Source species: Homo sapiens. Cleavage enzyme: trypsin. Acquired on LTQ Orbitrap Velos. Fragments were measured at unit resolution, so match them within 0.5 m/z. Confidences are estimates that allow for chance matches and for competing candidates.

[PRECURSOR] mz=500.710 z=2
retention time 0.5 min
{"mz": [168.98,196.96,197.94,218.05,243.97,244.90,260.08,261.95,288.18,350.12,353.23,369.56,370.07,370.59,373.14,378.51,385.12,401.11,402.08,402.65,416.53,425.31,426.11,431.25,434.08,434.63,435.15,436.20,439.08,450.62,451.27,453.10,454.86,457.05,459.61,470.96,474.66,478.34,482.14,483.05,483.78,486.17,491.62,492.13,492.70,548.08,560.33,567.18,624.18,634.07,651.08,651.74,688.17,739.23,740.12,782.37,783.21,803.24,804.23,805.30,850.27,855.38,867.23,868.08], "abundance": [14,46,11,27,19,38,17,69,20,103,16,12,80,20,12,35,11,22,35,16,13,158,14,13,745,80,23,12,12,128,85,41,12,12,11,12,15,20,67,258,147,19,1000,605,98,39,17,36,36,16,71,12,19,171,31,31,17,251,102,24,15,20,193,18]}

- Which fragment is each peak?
  261.95 y2 +QD, 434.08 y4 +GD, 548.08 y5 +N, 651.08 y6 +C, 350.12 b3 +HLV, 453.10 b4 +C, 567.18 b5 +N, 624.18 b6 +G, 739.23 b7 +D, 370.07 b7++, 867.23 b8 +Q, 244.90 y2-NH3, 491.62 prec-H2O++, 740.12 b7 isotope, 868.08 b8 isotope

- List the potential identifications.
  HLVCNGDQD (prob. 98%)

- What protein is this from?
  Complement component C8 alpha chain (C8A, P07357), residues 112 to 120.

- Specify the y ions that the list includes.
  y2, y4, y5 and y6.

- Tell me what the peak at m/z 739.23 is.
  At m/z 739.23 the ion is b7, which denotes the first 7 residues (HLVCNGD), charge 1+.

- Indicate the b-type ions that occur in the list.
  b3, b4, b5, b6, b7 and b8.